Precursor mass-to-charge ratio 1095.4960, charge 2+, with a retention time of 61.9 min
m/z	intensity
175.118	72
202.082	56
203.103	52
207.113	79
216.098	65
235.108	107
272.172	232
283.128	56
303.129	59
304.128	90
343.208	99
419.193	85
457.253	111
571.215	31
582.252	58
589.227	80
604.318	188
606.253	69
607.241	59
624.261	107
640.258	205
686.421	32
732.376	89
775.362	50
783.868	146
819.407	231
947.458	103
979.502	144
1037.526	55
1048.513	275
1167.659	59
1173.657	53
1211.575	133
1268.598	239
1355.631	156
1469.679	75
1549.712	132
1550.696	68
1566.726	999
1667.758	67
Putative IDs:
  SSFSNTPNSGYTQSQFNAPR (confidence 99%)
Formula: C93H136N28O34
Calculated monoisotopic mass: 2188.9774 Da
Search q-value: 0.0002
Protein: Caprin-1 (Caprin1, Q5M9G3)
Precursor neutral mass: 2188.977 Da
Peak annotations:
mz,ion
175.12,y1
272.17,y2
343.21,y3
457.25,y4
604.32,y5
732.38,y6
819.41,y7
947.46,y8
1048.51,y9
1211.58,y10
1268.60,y11
1355.63,y12
1469.68,y13
1566.73,y14
783.87,y14++
1667.76,y15
624.26,b6
1549.71,y14-NH3
304.13,b3-H2O
606.25,b6-H2O
202.08,internal SN
207.11,internal SF-CO
216.10,internal NT
235.11,internal SF
303.13,internal SNT

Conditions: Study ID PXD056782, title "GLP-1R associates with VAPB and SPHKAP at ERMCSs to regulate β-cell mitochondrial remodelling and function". The sample was prepared from Rattus norvegicus. Sample conditions: material: beta cell line (insulinoma cells); extract: anti-FLAG co-immunoprecipitate, on-bead tryptic digest. The proteins underwent trypsin digestion. Acquired on Q Exactive with HCD.